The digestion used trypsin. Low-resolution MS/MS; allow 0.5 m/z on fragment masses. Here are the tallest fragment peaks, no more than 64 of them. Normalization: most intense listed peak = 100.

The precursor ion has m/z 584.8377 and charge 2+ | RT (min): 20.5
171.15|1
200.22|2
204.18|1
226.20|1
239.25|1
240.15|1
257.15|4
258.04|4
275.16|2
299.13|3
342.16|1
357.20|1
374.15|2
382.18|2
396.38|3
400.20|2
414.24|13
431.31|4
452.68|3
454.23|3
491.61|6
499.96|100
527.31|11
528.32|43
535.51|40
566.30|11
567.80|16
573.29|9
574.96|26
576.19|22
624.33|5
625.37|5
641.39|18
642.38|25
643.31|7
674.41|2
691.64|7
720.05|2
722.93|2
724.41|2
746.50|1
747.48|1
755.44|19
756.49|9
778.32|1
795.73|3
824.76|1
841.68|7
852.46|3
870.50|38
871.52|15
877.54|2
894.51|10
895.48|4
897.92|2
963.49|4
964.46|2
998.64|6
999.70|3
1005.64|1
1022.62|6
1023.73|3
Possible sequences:
1) VAKDLNPGVQK (confidence 99%)
Backbone bonds with an ion: 9 of 10
Precursor neutral mass: 1167.661 Da
What each peak is: 171.15 b2+; 257.15 y2-H2O+; 275.16 y2+; 299.13 b3+; 396.38 b4-H2O+; 414.24 b4+; 431.31 y4+; 499.96 y9++; 527.31 b5+; 528.32 y5+; 535.51 y10++; 641.39 b6+; 642.38 y6+; 643.31 y6+ isotope; 755.44 y7+; 756.49 y7+ isotope; 852.46 y8-H2O+; 870.50 y8+; 871.52 y8+ isotope; 894.51 b9+; 895.48 b9+ isotope; 998.64 y9+; 999.70 y9+ isotope; 1022.62 b10+; 1023.73 b10+ isotope